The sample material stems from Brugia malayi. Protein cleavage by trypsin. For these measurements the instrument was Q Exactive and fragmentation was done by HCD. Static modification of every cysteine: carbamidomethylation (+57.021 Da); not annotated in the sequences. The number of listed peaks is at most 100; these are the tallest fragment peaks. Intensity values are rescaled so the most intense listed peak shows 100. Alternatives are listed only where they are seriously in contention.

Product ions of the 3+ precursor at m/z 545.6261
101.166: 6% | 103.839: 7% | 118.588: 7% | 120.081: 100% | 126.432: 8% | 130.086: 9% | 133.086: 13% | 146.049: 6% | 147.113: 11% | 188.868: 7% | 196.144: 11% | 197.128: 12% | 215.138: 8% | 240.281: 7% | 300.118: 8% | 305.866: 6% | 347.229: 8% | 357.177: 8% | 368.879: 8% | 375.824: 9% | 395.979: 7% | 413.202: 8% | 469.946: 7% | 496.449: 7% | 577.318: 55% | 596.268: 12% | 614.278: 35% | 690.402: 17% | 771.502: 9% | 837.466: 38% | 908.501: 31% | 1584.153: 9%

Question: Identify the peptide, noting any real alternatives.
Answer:
1. QLDQEIAFLTESLK (99%)

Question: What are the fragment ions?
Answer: 120.081 Imm-F | 130.086 y1-NH3 | 147.113 y1 | 197.128 int. LT-H2O | 215.138 int. LT | 347.229 y3 | 357.177 b3 | 577.318 y5 | 596.268 b5-H2O | 614.278 b5 | 690.402 y6 | 837.466 y7 | 908.501 y8

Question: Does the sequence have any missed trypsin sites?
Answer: Count: 0.

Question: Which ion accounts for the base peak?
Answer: That's Imm-F at m/z 120.081, in other words the immonium ion of phenylalanine.

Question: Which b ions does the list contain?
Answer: b3 and b5.

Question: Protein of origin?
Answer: BMA-PFD-5, isoform a (bma-pfd-5, A0A0J9Y5W0), residues 26 to 39.